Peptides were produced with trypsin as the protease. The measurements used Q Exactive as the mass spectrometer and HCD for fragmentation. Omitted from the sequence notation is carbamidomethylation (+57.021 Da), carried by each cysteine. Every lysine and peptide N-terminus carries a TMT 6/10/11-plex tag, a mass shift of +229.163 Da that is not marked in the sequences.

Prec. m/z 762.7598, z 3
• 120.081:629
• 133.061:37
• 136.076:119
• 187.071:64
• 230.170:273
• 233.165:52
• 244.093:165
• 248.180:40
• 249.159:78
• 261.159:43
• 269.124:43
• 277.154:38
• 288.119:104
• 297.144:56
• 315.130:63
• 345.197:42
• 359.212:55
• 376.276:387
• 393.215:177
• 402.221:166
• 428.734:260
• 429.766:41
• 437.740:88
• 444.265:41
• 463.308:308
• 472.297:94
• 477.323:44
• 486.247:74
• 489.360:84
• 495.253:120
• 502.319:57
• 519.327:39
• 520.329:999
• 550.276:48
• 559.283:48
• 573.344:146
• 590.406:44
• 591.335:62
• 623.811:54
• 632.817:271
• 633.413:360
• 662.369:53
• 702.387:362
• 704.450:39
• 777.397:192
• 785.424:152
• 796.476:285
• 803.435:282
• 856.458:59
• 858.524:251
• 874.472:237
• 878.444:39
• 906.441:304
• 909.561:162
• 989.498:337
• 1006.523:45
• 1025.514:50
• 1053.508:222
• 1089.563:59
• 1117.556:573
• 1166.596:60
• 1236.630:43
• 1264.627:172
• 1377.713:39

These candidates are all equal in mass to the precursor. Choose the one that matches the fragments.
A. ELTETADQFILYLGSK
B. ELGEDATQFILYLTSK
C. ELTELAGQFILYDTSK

Choice A, ELTETADQFILYLGSK.

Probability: 0.99
Fragment matches:
mz,ion
520.329,y3
120.081,F immonium
1117.556,b8
376.276,y1
702.387,b4
633.413,y4
989.498,b7
463.308,y2
796.476,y5
803.435,b5
230.170,cleaved tag
874.472,b6
1264.627,b9
244.093,int DQ
909.561,y6
785.424,b5-H2O
573.344,b3
136.076,Y immonium
288.119,int TAD
472.297,b2
249.159,int LY-CO
187.071,int AD
315.130,int ADQ
1089.563,a8
856.458,b6-H2O
502.319,y3-H2O
359.212,b1
233.165,int FI-CO
1236.630,a9
261.159,int FI
1377.713,b10
277.154,int LY